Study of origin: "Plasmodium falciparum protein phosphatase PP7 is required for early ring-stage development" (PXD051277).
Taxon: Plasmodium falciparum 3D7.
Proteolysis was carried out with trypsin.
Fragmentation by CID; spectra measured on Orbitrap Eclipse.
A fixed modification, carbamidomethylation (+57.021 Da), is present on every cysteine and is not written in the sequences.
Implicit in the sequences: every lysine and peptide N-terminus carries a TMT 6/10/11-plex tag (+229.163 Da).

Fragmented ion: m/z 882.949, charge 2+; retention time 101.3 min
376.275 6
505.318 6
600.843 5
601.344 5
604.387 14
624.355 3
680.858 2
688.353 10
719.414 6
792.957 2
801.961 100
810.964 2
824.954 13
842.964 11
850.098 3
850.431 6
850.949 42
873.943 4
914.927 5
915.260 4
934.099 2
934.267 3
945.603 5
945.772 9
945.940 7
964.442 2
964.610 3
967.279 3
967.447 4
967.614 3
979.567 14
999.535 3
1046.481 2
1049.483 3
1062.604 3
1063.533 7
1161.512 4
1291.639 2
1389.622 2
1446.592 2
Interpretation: EM[Oxidation]VT[Phospho]FIDVEK
Posterior probability: 99%
Mods: oxidation on M2 and phosphorylation on T4
Elemental formula: C70[13C]8H128N13[15N]2O26PS
Protein: Phospholipid-transporting ATPase, putative (PF3D7_1223400, Q8I5I3)
Position in protein: 535-544
Species: Plasmodium falciparum
Observed mass: 1763.883 Da
Residues whose order the peaks leave open: E1-T4, F5-I6
Ions assigned:
376.275 → y1
505.318 → y2
604.387 → y3
719.414 → y4
979.567 → y6
1046.481 → b6
1161.512 → b7
1389.622 → b9
1062.604 → y7-H3PO4
688.353 → b4-H3PO4
1063.533 → b7-H3PO4
1291.639 → b9-H3PO4
850.949 → prec-CH4SO(2+)
873.943 → prec-H2O(2+)